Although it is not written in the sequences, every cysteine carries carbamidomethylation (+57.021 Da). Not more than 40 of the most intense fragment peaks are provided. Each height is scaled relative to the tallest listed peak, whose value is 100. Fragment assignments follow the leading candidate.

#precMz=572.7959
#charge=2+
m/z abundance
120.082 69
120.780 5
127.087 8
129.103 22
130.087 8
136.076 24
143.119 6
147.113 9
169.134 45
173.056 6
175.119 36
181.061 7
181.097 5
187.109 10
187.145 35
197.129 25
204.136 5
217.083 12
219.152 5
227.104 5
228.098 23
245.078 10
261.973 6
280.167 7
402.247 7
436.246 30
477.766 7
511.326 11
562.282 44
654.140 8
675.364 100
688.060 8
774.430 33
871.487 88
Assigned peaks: 175.119 is y1 +R; 402.247 is y3 +LN; 562.282 is y4 +C; 675.364 is y5 +L; 774.430 is y6 +V; 871.487 is y7 +P; 436.246 is y7++; 173.056 is b2 +DG; 477.766 is y8-H2O++; 169.134 is int. PV-CO; 197.129 is int. PV
Sequence: DGTPVLCLNR (confidence 99%)
Mods: only the fixed ones | Calculated monoisotopic mass: 1143.5706 Da | Precursor mass error: +5.8 ppm | Measured neutral mass: 1143.577 Da

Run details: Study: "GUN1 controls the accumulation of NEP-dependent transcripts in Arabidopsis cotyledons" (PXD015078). The analysed material came from Arabidopsis thaliana. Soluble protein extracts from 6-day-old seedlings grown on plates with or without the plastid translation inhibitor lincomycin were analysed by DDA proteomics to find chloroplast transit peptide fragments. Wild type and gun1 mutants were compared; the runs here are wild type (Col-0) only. Sample conditions: strain: Col-0; genotype: wild type; material: seedlings (cotyledons); treatment: none (no lincomycin); time: 6 days after sowing; extract: soluble protein fraction. Proteins were digested with trypsin. MS instrument: Q Exactive.